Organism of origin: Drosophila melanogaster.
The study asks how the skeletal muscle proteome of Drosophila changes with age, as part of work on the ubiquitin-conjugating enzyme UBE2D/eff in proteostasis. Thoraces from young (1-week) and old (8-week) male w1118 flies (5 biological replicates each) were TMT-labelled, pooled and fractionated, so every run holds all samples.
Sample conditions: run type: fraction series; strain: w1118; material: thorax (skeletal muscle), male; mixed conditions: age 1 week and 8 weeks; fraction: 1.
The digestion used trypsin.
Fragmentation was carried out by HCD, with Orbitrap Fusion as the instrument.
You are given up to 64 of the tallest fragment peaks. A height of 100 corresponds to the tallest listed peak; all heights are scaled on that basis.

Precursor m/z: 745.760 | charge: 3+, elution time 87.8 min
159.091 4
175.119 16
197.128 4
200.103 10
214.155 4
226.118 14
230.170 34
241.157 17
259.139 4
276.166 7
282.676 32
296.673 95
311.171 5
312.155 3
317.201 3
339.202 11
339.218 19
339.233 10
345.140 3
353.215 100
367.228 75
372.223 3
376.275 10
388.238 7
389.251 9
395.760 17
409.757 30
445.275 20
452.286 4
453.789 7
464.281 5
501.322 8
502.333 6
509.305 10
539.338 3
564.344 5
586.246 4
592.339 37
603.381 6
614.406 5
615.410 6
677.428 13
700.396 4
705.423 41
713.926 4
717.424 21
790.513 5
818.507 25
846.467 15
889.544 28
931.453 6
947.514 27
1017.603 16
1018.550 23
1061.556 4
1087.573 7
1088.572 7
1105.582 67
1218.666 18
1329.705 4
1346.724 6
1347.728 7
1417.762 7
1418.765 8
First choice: (+229.16)-HPQLIAQISATENTILTR (confident, 99%)
Intensity explained: 83%
Backbone bonds with an ion: 17 of 17
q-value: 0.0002
Source protein: Acyl-CoA synthetase X3 (Acsx3, Q9VDU1)
Position in protein: 42-59
Taxon: Drosophila melanogaster
Observed mass: 2234.258 Da
Order not fixed by the main ion series: none
Peaks accounted for:
m/z 175.12: y1
m/z 276.17: y2
m/z 389.25: y3
m/z 502.33: y4
m/z 603.38: y5
m/z 717.42: y6
m/z 846.47: y7
m/z 947.51: y8
m/z 1018.55: y9
m/z 1105.58: y10
m/z 1218.67: y11
m/z 1346.72: y12
m/z 1417.76: y13
m/z 367.23: b1
m/z 464.28: b2
m/z 592.34: b3
m/z 296.67: b3^2+
m/z 705.42: b4
m/z 353.22: b4^2+
m/z 818.51: b5
m/z 409.76: b5^2+
m/z 889.54: b6
m/z 445.28: b6^2+
m/z 1017.60: b7
m/z 509.31: b7^2+
m/z 259.14: y2-17
m/z 372.22: y3-17
m/z 700.40: y6-17
m/z 1087.57: y10-18
m/z 1329.71: y12-17
m/z 339.23: a1
m/z 564.34: a3
m/z 677.43: a4
m/z 790.51: a5
m/z 200.10: int AQ
m/z 226.12: int PQ
m/z 339.20: int PQL
m/z 345.14: int TEN
m/z 452.29: int PQLI
m/z 230.17: tag ion
m/z 1088.57: y10-18 M+1
m/z 1347.73: y12 M+1
m/z 1418.77: y13 M+1